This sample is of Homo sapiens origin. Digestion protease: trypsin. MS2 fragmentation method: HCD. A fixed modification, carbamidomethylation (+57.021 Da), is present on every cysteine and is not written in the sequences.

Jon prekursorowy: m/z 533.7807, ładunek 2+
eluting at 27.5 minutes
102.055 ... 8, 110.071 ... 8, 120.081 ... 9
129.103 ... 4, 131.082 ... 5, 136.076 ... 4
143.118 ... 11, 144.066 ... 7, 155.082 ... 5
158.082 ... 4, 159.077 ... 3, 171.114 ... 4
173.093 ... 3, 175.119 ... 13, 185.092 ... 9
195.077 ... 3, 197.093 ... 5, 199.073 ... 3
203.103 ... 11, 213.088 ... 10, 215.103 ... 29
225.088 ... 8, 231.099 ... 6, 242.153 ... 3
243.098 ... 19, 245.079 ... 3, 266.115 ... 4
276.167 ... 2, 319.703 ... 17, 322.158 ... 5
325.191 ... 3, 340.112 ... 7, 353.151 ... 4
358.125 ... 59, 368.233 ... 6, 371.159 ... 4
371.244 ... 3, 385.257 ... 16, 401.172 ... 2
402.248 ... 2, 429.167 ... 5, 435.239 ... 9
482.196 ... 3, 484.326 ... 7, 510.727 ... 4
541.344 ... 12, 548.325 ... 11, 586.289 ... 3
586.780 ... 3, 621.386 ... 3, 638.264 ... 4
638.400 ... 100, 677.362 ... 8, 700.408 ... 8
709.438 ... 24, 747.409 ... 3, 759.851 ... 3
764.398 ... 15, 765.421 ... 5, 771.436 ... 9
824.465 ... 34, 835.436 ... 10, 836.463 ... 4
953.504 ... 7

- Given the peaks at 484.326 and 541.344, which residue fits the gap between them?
  Gap 57.018: glycine (G), residue mass 57.021.

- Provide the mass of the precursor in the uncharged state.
  1065.547 Da; that is (m/z − 1.00728) times 2.

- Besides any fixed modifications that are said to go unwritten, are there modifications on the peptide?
  Yes, specifically acetylation on the N-terminus.

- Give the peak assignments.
  175.12 [y1], 385.26 [y3], 484.33 [y4], 541.34 [y5], 638.40 [y6], 319.70 [y6 2+], 709.44 [y7], 824.47 [y8], 953.50 [y9], 243.10 [b2], 358.13 [b3], 429.17 [b4], 368.23 [y3-NH3], 225.09 [b2-H2O], 340.11 [b3-H2O], 215.10 [a2], 155.08 [int PG], 245.08 [int ED], 102.06 [E immonium]

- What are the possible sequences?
  [+42.0106]-AEDAPGVPLR
Posterior probability: 99%

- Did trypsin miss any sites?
  None.